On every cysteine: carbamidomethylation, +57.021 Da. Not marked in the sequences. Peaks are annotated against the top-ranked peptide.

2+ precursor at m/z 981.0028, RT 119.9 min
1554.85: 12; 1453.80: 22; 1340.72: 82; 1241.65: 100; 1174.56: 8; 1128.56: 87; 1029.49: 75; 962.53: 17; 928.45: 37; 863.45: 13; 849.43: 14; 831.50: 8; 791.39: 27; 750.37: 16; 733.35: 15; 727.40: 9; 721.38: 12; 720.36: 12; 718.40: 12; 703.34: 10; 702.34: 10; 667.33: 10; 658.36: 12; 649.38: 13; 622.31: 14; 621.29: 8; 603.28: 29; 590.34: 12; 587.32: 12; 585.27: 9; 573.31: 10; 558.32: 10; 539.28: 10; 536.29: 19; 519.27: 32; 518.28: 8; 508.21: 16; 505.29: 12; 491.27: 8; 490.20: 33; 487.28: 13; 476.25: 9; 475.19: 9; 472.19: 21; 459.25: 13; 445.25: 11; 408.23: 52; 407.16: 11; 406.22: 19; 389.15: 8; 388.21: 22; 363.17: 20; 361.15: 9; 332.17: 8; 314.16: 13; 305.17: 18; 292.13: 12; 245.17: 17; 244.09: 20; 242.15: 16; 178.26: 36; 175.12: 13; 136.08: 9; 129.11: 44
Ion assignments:
ion	m/z
y1 +R	175.12
y4 +QAA	445.25
y5 +Q	573.31
y7 +SM	791.39
y8 +H	928.45
y9 +T	1029.49
y10 +V	1128.56
y11 +I	1241.65
y12 +V	1340.72
y13 +I	1453.80
y13^2	727.40
y14 +T	1554.85
b2 +EN	244.09
b3 +Y	407.16
b4 +T	508.21
b5 +I	621.29
b6 +V	720.36
y13-H2O^2	718.40
b3-H2O	389.15
b4-H2O	490.20
b5-H2O	603.28
b6-H2O	702.34
b6-NH3	703.34
b13-NH3^2	750.37
b15-H2O^2	849.43
immonium Y	136.08
Peptide: ENYTIVIVTHSMQQAAR 99%
Modifications: none
Molecular formula: C84H137N25O27S
Matched intensity: 53%
Bonds covered: 12 of 16
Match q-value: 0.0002
Protein match: Phosphate import ATP-binding protein PstB (pstB, Q2KCV5)
Precursor neutral mass: 1959.991 Da
Order not shown by the fragments: E1-N2, S11-M12, Q14-A16

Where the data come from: The sample analysed here came from Rhizobium etli CFN 42. Sample details: strain: CFN42; material: bacteroids from root nodules; setting: symbiosis with Phaseolus vulgaris; time: 18 days post-inoculation. Protein cleavage by trypsin. The measurements used LTQ as the mass spectrometer and HCD for fragmentation.